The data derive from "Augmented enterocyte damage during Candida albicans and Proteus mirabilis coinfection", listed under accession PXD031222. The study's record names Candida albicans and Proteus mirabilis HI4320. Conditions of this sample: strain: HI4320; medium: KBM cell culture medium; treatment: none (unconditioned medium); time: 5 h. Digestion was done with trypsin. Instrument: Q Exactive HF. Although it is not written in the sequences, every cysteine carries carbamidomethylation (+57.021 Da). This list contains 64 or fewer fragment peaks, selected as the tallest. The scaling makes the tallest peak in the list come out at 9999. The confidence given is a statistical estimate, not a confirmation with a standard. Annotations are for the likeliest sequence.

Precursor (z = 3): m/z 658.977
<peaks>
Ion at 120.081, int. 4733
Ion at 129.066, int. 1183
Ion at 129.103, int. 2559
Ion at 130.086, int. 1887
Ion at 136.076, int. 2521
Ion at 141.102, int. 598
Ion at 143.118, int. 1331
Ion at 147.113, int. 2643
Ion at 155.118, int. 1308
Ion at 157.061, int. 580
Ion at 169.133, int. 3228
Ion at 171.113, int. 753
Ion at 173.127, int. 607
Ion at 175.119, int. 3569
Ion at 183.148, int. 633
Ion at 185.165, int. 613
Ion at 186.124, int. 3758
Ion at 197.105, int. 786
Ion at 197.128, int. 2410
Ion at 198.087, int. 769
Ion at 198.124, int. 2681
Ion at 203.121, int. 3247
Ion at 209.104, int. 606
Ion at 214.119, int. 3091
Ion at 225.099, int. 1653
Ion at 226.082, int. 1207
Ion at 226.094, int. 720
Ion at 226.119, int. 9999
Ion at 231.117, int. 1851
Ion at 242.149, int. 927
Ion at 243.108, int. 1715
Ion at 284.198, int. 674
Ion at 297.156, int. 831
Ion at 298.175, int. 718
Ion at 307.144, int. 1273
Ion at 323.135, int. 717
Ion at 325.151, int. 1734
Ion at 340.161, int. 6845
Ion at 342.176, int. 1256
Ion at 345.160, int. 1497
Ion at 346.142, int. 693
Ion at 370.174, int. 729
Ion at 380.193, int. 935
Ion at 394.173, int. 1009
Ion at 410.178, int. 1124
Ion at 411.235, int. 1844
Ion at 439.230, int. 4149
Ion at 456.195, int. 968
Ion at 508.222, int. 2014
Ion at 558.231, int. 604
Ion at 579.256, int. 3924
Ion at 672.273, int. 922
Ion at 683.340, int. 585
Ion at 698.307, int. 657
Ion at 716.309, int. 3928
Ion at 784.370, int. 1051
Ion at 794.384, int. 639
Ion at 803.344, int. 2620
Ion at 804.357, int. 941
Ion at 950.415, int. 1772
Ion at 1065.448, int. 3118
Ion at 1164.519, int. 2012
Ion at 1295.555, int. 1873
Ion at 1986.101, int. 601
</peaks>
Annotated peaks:
120.081 → imm(F)
129.066 → b2
129.103 → y1-H2O
130.086 → y1-NH3
147.113 → y1
242.149 → b3
307.144 → y2
340.161 → internal PQN
342.176 → internal QNV
345.160 → internal NVM
346.142 → internal MVD
394.173 → y3
410.178 → internal SHAN
439.230 → internal PQNV
508.222 → y4
579.256 → y5
698.307 → y6-H2O
716.309 → y6
794.384 → b8-NH3
803.344 → y7
950.415 → y8
1065.448 → y9
1164.519 → y10
1295.555 → y11
ID: AGLPQNVMVDFSHANSCK (0.99)
Modified residues: only the fixed ones
Molecular formula: C83H131N25O27S2
Theoretical neutral mass: 1973.9088 Da
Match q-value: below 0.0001
Protein match: Phospho-2-dehydro-3-deoxyheptonate aldolase (aroG, B4ESS9)
Residues whose order the peaks leave open: A1-G2, P4-V7